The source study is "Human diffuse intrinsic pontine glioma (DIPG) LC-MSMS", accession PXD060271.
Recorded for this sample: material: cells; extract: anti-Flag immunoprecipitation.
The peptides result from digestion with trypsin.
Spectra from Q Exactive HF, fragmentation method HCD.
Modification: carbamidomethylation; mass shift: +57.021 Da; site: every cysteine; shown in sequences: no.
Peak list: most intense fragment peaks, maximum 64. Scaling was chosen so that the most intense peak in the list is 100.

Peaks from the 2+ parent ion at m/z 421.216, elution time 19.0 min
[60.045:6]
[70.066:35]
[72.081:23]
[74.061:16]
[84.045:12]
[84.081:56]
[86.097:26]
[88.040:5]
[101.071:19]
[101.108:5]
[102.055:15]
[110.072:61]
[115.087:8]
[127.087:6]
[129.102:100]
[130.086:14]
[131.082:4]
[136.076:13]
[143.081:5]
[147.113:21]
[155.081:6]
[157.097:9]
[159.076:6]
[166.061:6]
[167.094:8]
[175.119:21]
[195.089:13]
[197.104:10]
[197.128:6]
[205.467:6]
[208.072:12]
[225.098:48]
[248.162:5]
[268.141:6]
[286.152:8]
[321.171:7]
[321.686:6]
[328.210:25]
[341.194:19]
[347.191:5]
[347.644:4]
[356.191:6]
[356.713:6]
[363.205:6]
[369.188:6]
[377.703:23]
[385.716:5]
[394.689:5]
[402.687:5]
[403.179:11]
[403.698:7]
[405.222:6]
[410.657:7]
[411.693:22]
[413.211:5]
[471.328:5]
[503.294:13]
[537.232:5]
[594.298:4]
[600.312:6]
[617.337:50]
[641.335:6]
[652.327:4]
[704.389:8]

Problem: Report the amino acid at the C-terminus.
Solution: R, that is, arginine.

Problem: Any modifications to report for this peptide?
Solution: None to report.

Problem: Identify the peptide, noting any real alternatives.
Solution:
#1 SHNSLQR (0.98)

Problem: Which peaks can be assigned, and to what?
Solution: H immonium at 110.072, y5+ at 617.337, b2+ at 225.098, L/I immonium at 86.097, y6++ at 377.703, y1+ at 175.119, Q immonium at 101.071, y4+ at 503.294, Q-NH3 immonium at 84.045, a2+ at 197.104, y2-NH3+ at 286.152, y6-NH3++ at 369.188, y5-NH3+ at 600.312, a1+ at 60.045